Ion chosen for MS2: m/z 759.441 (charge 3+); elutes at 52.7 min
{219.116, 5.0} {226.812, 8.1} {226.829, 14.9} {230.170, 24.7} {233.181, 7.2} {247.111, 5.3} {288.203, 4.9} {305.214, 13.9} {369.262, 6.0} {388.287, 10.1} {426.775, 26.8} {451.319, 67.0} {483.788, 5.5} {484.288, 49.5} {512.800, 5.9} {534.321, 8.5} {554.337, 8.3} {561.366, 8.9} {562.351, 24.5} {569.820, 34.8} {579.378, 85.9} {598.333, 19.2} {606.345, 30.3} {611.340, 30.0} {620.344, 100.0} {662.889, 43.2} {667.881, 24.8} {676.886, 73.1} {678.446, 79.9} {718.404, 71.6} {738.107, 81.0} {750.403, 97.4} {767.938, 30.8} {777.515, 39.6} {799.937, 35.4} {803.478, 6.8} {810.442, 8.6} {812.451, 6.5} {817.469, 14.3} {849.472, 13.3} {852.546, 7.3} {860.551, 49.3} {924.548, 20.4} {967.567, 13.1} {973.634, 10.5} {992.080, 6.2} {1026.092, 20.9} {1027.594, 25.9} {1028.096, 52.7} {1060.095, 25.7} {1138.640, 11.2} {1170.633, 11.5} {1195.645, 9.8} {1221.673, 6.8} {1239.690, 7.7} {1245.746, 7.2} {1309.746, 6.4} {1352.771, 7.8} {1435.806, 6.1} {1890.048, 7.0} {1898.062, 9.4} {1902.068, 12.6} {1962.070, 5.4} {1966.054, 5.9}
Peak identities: y1 +K[TMTpro] (451.319) | y2 +Q (579.378) | y3 +V (678.446) | y4 +V (777.515) | y5 +M[Oxidation] (924.548) | y9 (1309.746) | b1^2 +[TMTpro]-K[TMTpro] (369.262) | b2 +D (852.546) | b2^2 (426.775) | b3 +D (967.567) | b3^2 (484.288) | b4^2 +G (512.800) | b5 +N (1138.640) | b5^2 (569.820) | b6 +T (1239.690) | b6^2 (620.344) | b7 +I (1352.771) | b7^2 (676.886) | b8^2 +M[Oxidation] (750.403) | b9^2 +V (799.937) | b10^2 +V (849.472) | y2-H2O (561.366) | y2-NH3 (562.351) | y5-CH4SO (860.551) | y6-CH4SO (973.634) | y9-CH4SO (1245.746) | b6-H2O (1221.673) | b6-H2O^2 (611.340) | b7-H2O^2 (667.881) | b8-CH4SO (1435.806) | precursor-CH4SO^3 (738.107) | int. M[Oxidation]V-CO (219.116) | int. M[Oxidation]V (247.111) | whole tag (305.214)
Proposed sequence: [TMTpro]-K[TMTpro]DDGNTIM[Oxidation]VVQK[TMTpro]
P(correct): 0.99
Molecular formula: C80[13C]21H173N19[15N]6O30S
Matched intensity: 67%
Bonds covered: 11 of 11
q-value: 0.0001
Precursor neutral mass: 2275.301 Da

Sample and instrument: The peptides come from proteins digested with trypsin. Instrument = Orbitrap Fusion Lumos.